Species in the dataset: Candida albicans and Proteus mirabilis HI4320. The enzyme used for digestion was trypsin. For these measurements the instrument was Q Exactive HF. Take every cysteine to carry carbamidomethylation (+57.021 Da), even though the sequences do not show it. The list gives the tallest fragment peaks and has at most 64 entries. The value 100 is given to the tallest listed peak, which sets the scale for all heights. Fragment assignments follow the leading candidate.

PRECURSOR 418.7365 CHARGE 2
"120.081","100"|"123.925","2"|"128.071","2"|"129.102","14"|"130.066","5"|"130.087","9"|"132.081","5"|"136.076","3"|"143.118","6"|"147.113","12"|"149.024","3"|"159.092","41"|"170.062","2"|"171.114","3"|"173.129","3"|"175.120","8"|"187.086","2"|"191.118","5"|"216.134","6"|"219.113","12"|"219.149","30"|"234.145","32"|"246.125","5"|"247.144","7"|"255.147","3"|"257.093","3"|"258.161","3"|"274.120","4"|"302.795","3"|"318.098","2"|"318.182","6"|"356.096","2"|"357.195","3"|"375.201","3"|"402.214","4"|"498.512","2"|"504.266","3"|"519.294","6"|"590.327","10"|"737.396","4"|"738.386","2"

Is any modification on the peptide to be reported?
No, nothing to report.

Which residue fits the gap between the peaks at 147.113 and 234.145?
The residue matching the gap of 87.032 is serine (S), residue mass 87.032.

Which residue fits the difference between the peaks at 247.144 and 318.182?
The spacing of 71.038 matches alanine (A), whose residue mass is 71.037.

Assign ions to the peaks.
147.113 is y1+ +K | 234.145 is y2+ +S | 519.294 is y4+ +VW | 590.327 is y5+ +A | 737.396 is y6+ +F | 247.144 is b2+ +VF | 318.182 is b3+ +A | 129.102 is y1-H2O+ | 130.087 is y1-NH3+ | 216.134 is y2-H2O+ | 402.214 is y3-H2O+ | 219.149 is a2+ | 143.118 is int(AV-CO) | 171.114 is int(AV) | 191.118 is int(FA-CO) | 219.113 is int(FA) | 246.125 is int(WS-CO) | 274.120 is int(WS) | 357.195 is int(AVW) | 120.081 is imm. F | 159.092 is imm. W

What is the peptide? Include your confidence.
VFAVWSK (confident)

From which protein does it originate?
Hydrolase (PMI2875, B4EZB5, Proteus mirabilis), residues 19 to 25.

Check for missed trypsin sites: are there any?
No missed cleavages.

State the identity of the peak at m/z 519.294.
m/z 519.294 is due to y4+, that is, the last 4 residues (VWSK), charge 1+.